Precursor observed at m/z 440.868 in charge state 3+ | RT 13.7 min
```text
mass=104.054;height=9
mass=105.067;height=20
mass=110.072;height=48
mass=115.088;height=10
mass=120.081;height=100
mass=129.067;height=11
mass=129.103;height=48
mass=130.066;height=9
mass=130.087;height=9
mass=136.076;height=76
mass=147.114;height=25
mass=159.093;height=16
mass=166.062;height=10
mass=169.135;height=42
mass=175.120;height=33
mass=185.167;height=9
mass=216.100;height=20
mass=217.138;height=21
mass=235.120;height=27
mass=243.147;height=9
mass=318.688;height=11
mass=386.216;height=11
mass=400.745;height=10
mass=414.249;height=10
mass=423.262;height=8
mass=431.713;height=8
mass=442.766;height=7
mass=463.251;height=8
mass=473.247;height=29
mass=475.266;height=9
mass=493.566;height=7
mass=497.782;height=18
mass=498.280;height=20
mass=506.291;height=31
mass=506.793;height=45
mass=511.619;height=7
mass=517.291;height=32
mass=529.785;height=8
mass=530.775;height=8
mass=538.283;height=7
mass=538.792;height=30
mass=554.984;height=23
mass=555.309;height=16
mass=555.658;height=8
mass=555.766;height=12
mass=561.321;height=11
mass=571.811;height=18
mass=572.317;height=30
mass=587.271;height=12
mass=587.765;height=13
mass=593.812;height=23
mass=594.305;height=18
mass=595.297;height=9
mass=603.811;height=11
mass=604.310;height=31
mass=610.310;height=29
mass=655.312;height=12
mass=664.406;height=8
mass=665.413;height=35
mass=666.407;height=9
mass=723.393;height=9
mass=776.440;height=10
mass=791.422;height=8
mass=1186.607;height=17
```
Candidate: FGM(ox)DMIHSPNR - possible, 50% / FGMDM(ox)IHSPNR - possible, 50%
Localization is not certain.
From protein: NADH-quinone oxidoreductase subunit G 2 (DEACI_0614, A0A8S0VWC8)
Protein's organism: Acididesulfobacillus acetoxydans
Explained peaks, assuming the first:
104.054 → imm(M)
110.072 → imm(H)
120.081 → imm(F)
175.120 → y1
386.216 → y3
473.247 → y4
587.271 → y10++
610.310 → y5
723.393 → y6

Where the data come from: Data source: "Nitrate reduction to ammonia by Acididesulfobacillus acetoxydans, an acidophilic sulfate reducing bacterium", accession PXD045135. Sample origin: Acididesulfobacillus acetoxydans. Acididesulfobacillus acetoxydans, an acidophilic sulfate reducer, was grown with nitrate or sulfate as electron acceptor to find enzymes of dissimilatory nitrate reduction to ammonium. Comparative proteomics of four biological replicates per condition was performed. Recorded for this sample: strain: DSM 29876; material: cells; medium: anoxic basal medium with glycerol and yeast extract; time: mid-exponential phase; treatment: nitrate as electron acceptor (20 mM nitrate). Digest: trypsin. Peptides were fragmented with HCD and the spectra were recorded on Orbitrap Exploris 480.